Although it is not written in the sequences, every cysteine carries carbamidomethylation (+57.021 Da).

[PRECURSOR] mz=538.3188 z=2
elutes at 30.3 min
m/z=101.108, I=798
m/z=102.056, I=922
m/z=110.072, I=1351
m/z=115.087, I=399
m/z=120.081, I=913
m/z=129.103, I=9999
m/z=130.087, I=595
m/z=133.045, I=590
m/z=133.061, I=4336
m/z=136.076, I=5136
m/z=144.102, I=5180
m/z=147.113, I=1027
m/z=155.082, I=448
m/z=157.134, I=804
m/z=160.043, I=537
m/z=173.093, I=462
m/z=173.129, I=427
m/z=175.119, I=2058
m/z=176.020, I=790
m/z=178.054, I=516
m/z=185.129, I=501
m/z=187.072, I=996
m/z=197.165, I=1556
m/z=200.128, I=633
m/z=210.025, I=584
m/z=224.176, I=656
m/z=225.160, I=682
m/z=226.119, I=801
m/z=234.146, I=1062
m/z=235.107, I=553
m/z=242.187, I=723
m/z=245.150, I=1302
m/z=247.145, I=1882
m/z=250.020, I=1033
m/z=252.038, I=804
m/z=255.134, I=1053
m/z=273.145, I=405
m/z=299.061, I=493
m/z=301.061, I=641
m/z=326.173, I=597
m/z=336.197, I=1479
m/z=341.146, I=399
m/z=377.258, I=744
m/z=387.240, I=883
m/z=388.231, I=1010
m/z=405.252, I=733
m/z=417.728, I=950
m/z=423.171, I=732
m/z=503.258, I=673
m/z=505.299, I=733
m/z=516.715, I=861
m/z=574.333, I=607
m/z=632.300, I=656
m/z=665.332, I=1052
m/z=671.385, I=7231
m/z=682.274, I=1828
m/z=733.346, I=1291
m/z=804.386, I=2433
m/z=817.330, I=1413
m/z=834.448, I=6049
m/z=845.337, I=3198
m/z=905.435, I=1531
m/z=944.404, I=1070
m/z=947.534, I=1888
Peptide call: KIYPGQTLR 99%
Explained intensity: 33% | Bond coverage: 5 of 8 | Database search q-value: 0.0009 | Specificity: one end was not made by the enzyme
Fragment annotation:
mz,ion
101.108,a1
136.076,imm Y
175.119,y1
224.176,b2-H2O
225.160,b2-NH3
242.187,b2
336.197,y6^2
377.258,a3
387.240,b3-H2O
405.252,b3
417.728,y7^2
574.333,y5
671.385,y6
834.448,y7
947.534,y8

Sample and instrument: The protein sample was treated with trypsin for digestion. The measurements used Q Exactive as the mass spectrometer and HCD for fragmentation.